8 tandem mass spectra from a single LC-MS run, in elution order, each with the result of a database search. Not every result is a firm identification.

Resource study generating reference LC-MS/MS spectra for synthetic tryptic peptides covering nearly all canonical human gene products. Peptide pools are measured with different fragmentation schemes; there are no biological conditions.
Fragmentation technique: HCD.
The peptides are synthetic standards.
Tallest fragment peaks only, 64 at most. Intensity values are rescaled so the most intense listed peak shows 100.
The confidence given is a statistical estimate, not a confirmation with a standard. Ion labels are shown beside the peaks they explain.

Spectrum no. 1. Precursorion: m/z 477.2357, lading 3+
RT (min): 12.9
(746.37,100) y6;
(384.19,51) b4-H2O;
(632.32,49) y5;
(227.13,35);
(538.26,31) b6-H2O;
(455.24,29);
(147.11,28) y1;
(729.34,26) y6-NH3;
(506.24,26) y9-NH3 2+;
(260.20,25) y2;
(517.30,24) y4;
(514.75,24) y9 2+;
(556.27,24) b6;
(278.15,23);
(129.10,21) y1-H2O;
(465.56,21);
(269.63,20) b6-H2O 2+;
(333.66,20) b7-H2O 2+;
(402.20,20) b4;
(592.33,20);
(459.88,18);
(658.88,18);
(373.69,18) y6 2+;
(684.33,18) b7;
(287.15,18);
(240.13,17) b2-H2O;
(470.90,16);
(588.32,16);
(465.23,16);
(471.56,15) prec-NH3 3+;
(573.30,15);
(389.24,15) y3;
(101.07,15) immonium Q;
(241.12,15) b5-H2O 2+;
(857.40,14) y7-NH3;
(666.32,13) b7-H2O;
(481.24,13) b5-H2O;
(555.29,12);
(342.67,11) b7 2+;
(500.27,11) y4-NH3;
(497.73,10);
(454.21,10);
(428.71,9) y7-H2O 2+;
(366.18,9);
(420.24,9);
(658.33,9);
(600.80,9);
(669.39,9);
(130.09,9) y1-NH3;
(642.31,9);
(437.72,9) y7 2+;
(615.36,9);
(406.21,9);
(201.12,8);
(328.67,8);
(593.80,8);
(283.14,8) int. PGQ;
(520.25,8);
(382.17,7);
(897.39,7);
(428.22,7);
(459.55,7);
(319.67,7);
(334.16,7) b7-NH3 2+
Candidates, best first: {"EKGSPGQNDQELK": "99%"}
Precursor error: +0.5 ppm; Bond coverage: 8 of 12; Order not shown by the fragments: E1-S4, P5-G6

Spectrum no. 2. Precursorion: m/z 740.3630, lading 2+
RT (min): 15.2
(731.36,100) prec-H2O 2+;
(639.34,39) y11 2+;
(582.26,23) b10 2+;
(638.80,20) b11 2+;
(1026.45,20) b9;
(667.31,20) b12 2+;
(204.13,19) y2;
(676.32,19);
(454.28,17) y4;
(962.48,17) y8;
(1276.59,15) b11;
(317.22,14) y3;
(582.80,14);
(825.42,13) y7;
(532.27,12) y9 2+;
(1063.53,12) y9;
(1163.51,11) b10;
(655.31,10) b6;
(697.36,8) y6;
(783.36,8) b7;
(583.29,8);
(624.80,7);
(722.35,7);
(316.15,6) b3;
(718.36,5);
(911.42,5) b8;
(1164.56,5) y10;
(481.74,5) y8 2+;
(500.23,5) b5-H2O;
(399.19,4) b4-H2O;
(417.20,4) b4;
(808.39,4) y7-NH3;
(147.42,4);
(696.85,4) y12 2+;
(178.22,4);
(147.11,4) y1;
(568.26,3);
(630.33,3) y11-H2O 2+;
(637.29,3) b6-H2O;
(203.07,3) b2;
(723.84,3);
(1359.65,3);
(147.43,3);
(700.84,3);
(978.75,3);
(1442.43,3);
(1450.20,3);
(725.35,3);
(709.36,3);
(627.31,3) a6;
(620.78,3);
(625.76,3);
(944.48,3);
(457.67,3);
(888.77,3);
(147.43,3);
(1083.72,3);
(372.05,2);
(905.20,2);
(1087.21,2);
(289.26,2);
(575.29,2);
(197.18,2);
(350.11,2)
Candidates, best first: {"SDLTTHQQDHLGK": "99%"}
Precursor error: +0.1 ppm; Bond coverage: 12 of 12; Order not shown by the fragments: none

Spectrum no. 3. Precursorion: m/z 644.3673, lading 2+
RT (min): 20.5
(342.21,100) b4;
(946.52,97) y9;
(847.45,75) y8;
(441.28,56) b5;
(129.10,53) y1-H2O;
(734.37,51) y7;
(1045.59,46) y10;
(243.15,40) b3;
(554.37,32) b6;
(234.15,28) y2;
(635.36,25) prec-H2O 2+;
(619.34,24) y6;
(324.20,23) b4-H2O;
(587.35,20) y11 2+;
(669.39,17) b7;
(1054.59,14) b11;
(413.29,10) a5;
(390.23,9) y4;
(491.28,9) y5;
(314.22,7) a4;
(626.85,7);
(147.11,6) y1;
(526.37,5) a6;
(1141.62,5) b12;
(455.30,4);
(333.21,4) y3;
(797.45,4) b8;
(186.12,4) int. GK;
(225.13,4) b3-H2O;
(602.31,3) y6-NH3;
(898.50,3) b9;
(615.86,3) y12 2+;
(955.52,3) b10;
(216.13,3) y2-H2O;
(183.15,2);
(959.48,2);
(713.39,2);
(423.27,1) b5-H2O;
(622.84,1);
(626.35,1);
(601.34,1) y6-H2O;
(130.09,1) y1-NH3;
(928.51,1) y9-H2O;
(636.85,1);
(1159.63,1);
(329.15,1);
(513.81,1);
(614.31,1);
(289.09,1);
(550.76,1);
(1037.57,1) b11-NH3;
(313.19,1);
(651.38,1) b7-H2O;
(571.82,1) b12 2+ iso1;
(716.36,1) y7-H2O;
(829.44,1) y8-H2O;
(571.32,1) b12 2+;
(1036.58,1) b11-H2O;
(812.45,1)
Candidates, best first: {"GGKVVLDQTGVSK": "99%"}
Precursor error: +0.5 ppm; Bond coverage: 12 of 12; Order not shown by the fragments: none

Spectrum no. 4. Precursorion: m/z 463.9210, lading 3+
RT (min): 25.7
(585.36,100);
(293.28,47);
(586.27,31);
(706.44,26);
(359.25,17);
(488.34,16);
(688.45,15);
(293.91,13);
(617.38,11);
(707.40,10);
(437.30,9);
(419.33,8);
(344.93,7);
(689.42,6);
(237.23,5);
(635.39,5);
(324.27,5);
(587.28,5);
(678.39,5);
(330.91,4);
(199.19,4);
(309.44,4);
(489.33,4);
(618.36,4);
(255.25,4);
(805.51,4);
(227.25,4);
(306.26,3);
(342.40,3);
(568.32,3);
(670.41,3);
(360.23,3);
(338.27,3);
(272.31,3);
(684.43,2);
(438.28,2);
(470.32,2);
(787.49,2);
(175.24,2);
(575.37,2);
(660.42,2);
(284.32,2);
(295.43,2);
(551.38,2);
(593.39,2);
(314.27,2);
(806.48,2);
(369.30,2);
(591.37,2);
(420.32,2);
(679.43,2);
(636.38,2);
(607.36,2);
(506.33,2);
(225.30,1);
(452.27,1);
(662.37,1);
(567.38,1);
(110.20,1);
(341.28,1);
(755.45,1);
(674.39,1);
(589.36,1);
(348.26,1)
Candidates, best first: {"VHSLPTAVPESPR": "60%"}

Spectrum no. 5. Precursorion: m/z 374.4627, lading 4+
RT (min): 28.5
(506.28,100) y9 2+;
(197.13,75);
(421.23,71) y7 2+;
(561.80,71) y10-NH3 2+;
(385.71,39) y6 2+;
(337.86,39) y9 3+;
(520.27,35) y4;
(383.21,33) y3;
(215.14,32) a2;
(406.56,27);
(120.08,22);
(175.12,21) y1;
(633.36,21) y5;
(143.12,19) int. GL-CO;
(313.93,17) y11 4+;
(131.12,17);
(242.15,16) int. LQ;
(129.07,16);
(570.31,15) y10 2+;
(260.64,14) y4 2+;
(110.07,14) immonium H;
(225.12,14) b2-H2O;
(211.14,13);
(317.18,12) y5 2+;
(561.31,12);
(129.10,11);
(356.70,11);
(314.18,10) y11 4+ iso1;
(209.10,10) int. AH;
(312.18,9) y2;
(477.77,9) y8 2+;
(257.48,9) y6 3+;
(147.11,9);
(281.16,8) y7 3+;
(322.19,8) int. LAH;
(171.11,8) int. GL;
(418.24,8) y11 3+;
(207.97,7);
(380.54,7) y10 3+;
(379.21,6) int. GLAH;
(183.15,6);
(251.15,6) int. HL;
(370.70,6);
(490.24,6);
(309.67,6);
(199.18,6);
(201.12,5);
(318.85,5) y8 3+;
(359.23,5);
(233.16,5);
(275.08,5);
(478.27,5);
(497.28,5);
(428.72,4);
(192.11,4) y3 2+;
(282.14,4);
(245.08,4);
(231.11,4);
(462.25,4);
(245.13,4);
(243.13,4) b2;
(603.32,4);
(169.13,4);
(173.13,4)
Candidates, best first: {"EILQGLAHLHAHR": "99%"}
Precursor error: +0.1 ppm; Bond coverage: 11 of 12; Order not shown by the fragments: E1-I2

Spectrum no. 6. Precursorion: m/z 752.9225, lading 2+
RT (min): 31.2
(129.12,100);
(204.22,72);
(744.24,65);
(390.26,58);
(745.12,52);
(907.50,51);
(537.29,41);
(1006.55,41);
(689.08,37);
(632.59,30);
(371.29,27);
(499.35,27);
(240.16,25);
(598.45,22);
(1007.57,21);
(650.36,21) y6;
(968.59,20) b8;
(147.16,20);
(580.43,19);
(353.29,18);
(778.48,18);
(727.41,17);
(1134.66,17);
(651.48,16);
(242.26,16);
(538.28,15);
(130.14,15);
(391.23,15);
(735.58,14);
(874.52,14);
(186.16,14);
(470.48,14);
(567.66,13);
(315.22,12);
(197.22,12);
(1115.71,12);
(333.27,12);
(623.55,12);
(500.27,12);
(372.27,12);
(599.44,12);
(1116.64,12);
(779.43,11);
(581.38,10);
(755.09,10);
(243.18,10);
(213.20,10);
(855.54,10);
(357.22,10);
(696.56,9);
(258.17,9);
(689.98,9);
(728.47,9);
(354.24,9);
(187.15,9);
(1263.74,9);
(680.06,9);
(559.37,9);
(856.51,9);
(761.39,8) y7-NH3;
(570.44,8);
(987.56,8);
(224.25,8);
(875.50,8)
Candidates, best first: {"KLEKVEQLFGEGK": "60%"}

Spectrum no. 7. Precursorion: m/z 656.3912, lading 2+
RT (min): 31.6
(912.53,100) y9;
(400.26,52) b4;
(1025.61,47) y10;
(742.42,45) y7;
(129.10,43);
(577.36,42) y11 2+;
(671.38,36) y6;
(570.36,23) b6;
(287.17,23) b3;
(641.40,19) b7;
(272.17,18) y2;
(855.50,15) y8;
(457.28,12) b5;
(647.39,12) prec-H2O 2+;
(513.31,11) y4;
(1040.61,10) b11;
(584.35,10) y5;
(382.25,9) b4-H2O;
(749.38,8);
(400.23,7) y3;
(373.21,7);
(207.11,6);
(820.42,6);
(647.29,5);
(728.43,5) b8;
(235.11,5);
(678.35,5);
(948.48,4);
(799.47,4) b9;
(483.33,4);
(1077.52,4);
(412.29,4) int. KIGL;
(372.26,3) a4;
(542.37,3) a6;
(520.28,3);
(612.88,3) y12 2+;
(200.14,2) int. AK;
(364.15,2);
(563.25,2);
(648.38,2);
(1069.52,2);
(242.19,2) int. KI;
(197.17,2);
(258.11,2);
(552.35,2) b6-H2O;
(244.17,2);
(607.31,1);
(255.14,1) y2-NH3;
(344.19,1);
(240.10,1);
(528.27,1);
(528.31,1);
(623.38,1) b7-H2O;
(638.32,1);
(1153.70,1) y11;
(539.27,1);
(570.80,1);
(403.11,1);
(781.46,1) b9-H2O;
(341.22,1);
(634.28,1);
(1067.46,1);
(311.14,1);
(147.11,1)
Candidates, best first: {"SAKIGLASALQPR": "99%"}
Precursor error: +0.6 ppm; Bond coverage: 11 of 12; Order not shown by the fragments: P12-R13

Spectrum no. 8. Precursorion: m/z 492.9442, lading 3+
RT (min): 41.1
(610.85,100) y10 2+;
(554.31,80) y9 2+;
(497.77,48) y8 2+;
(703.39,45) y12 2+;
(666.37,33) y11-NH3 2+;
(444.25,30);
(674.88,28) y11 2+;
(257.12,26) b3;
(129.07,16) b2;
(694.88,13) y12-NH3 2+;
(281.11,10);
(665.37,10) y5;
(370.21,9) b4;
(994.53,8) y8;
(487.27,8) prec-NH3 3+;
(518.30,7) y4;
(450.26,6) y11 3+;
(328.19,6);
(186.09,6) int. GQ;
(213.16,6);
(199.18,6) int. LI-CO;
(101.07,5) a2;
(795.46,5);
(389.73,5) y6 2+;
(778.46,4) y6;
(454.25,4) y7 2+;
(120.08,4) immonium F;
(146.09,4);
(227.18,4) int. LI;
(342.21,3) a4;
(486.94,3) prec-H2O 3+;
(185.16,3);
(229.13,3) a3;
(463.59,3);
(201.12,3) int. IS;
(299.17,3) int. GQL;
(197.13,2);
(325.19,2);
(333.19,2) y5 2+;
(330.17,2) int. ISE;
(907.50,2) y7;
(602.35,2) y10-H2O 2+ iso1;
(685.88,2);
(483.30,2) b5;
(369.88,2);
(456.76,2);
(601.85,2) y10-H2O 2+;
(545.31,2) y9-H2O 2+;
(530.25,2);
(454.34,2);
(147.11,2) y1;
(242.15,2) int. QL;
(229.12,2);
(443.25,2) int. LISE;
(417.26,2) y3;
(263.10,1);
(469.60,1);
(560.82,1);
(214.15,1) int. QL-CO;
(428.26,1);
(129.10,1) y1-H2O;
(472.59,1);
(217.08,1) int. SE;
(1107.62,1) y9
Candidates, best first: {"AGQLISELFTNRK": "99%"}
Precursor error: +0.8 ppm; Bond coverage: 11 of 12; Order not shown by the fragments: N11-R12